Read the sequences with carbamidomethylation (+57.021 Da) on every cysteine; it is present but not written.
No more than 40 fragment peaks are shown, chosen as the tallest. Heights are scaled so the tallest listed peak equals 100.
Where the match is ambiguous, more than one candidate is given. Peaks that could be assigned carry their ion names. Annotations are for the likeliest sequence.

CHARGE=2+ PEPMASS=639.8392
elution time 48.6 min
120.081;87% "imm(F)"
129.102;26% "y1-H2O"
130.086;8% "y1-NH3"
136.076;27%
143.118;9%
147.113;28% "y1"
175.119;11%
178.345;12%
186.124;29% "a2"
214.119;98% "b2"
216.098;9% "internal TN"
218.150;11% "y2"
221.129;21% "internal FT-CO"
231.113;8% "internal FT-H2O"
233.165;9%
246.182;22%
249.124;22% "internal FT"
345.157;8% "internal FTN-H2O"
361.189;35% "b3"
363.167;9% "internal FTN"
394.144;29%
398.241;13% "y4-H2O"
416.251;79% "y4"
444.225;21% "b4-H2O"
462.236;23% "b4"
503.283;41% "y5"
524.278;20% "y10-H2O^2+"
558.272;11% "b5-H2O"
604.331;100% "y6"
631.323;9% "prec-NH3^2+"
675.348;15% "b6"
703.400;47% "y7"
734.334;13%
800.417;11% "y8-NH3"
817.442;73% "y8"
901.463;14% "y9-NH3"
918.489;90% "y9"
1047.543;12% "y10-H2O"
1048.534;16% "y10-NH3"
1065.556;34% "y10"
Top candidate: [+43.0058]-GIFTNVTSPTAK
Match probability: 90%
Chemical formula: C56H91N15O19; Precursor error: +1.8 ppm; Matched intensity: 89%; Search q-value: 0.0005; Neutral mass: 1277.664 Da; Order not shown by the fragments: G1-I2, P9-T10

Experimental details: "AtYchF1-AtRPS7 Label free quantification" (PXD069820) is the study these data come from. This sample is of Arabidopsis thaliana origin. Digestion of the proteins employed trypsin. Tandem mass spectra were obtained on Orbitrap Fusion Lumos by means of HCD fragmentation.